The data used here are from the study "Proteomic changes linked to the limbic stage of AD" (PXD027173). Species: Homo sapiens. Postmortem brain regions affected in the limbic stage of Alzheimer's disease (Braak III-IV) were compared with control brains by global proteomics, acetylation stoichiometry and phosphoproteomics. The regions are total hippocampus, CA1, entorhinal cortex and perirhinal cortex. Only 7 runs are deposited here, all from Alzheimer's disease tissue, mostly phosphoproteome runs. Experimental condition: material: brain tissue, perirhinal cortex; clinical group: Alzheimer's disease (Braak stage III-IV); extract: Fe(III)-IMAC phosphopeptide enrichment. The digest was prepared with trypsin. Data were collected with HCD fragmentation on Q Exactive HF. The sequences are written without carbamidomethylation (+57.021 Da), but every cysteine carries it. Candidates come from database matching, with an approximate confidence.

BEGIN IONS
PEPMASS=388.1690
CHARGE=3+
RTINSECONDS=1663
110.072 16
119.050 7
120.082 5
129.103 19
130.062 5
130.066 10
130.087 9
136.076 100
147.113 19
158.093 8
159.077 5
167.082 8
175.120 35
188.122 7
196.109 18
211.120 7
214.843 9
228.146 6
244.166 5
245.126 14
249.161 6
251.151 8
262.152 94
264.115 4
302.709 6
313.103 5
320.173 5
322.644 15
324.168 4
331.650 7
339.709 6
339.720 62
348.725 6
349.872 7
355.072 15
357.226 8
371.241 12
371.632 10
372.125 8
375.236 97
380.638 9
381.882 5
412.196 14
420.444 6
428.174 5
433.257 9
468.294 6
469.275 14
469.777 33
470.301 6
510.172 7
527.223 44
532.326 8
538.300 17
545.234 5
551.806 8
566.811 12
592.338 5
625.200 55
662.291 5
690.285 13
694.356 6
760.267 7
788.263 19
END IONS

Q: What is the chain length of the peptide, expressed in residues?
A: Number of residues: 9.

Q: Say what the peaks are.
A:
Y immonium: 136.076
y1-NH3: 158.093
y1: 175.120
y3++: 188.122
b2-NH3: 211.120
b2: 228.146
y2-NH3: 245.126
y2: 262.152
b5-H3PO4++: 264.115
b5++: 313.103
y3-H2O: 357.226
y3: 375.236
b4-H3PO4: 412.196
b4: 510.172
b5-H3PO4: 527.223
y4: 538.300
b5: 625.200
b6-H3PO4: 690.285
a6: 760.267
b6: 788.263

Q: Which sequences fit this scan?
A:
1. ARS[Phospho]DDYLSR | 0.99

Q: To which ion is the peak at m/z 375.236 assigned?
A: The peak at m/z 375.236 comes from y3, that is, the last 3 residues (LSR), charge 1+.